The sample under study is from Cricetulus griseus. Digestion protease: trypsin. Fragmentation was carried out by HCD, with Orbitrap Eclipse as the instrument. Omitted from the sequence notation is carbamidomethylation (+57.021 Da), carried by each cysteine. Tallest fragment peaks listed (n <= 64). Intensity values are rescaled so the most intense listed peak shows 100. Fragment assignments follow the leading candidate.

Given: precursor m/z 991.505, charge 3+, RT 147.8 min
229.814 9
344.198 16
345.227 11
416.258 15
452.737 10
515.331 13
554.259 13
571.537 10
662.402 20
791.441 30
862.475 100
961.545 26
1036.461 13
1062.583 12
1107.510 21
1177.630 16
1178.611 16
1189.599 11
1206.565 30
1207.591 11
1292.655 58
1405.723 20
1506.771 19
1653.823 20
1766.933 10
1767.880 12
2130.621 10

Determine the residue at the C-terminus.
R (arginine).

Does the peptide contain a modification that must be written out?
No.

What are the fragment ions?
y3 = 345.227, y4 = 416.258, y5 = 515.331, y6 = 662.402, y7 = 791.441, y8 = 862.475, y9 = 961.545, b10 = 1036.461, y10 = 1062.583, b11 = 1107.510, y11 = 1177.630, b12 = 1206.565, y12 = 1292.655, y13 = 1405.723, y14 = 1506.771, y15 = 1653.823, y16 = 1766.933

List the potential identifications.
{"VAYTFDAGPNAVIFTLDDTVAEFVAAVR": "99%"}

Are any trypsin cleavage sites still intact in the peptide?
Zero missed sites.

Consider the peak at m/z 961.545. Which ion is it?
m/z 961.545 is identified as y9, representing the last 9 residues (VAEFVAAVR), charge 1+.

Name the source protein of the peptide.
Diphosphomevalonate decarboxylase (Mvd, G3GRT8), residues 301 to 328.

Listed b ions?
b10, b11 and b12.